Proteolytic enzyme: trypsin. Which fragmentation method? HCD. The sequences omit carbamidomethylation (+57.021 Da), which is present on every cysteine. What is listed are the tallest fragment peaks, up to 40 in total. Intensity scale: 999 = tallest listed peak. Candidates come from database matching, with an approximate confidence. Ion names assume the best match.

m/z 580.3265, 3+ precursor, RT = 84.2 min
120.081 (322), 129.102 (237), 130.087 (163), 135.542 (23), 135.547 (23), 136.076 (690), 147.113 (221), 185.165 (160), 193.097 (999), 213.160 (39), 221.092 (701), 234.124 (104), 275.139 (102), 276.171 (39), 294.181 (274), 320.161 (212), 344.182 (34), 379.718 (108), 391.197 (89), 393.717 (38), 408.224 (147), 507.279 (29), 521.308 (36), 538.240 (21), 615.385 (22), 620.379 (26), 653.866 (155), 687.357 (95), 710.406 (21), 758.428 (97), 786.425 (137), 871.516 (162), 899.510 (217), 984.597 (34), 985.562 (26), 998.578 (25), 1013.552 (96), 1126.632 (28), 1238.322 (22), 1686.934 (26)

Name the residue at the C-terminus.
The residue is lysine (K).

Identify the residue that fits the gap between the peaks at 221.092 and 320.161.
It works out to 99.069, which fits valine (V) (residue mass 99.068).

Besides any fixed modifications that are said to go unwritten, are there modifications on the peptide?
No.

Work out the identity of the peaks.
193.097 a2 | 221.092 b2 | 136.076 imm Y | 120.081 imm F | 294.181 y2 | 129.102 y1-H2O | 147.113 y1 | 320.161 b3 | 130.087 y1-NH3 | 185.165 int. VL-CO | 653.866 y11^2 | 408.224 y3 | 687.357 int. PTARNF | 391.197 y3-NH3 | 276.171 y2-H2O | 213.160 int. VL | 521.308 y4 | 620.379 y5 | 710.406 y12^2

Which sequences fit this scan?
#1 GYVLPTARNFVINFK, very high

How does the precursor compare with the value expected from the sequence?
Calculation gives m/z 580.3262, hence an error of +0.6 ppm.

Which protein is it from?
Galectin-4 (Lgals4, Q8K419), residues 216 to 230.